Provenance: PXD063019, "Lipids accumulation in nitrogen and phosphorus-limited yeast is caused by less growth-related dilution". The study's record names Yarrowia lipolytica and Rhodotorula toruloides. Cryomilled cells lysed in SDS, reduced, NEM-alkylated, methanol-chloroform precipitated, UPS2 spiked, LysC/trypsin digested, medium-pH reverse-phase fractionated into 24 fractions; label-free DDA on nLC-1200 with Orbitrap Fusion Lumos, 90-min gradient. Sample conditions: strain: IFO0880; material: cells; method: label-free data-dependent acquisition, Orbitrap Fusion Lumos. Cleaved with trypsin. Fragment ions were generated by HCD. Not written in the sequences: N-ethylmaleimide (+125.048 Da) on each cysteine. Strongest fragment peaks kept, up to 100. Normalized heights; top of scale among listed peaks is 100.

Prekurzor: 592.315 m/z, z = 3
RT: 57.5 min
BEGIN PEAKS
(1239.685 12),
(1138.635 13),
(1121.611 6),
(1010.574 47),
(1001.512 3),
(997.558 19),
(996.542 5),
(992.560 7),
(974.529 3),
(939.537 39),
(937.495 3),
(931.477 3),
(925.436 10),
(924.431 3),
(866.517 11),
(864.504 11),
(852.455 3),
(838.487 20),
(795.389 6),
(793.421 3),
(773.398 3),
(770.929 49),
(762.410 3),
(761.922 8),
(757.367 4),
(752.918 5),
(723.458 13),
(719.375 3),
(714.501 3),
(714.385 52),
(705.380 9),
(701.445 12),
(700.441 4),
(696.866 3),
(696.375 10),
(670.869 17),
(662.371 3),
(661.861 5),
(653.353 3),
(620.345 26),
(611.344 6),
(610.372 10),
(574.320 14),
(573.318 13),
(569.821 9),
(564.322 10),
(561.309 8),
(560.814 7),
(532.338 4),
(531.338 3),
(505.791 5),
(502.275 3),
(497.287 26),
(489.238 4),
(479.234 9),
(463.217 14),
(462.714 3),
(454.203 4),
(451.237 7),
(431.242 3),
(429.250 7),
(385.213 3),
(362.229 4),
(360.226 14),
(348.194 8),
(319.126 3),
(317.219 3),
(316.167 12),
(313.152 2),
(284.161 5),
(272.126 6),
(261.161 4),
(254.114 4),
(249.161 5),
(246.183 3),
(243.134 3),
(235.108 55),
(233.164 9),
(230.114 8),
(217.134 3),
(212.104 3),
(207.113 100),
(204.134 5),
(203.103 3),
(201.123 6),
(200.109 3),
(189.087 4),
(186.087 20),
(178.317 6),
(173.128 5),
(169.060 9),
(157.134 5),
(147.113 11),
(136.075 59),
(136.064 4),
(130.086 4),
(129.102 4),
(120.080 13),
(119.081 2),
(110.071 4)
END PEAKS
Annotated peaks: y1 +K = 147.113, y2 +V = 246.183, y4 +GG = 360.226, y5 +H = 497.287, y6 +I = 610.372, y7 +L = 723.458, y7++ = 362.229, y8 +D = 838.487, y9 +T = 939.537, y10 +A = 1010.574, y10++ = 505.791, y11 +Q = 1138.635, y11++ = 569.821, y12 +T = 1239.685, y12++ = 620.345, y13++ +T = 670.869, y14++ +S = 714.385, y15++ +L = 770.929, y16++ +Y = 852.455, b2 +AY = 235.108, b3 +L = 348.194, y1-H2O = 129.102, y1-NH3 = 130.086, y10-H2O = 992.560, y11-NH3 = 1121.611, y11-H2O++ = 560.814, y11-NH3++ = 561.309, y12-H2O++ = 611.344, y13-H2O++ = 661.861, y14-H2O++ = 705.380, y15-H2O++ = 761.922, y15-NH3++ = 762.410, a2 = 207.113, TT internal = 203.103, TQ-H2O internal = 212.104, TQ internal = 230.114, imm H = 110.071, imm Y = 136.075
Candidate: AYLSTTQATDLIHGGVK
Match probability: 0.99
Competing matches: nothing close
Monoisotopic mass: 1773.9261 Da
Share of listed intensity explained: 65%
Cleavages seen: 15 of 16
Observed mass: 1773.923 Da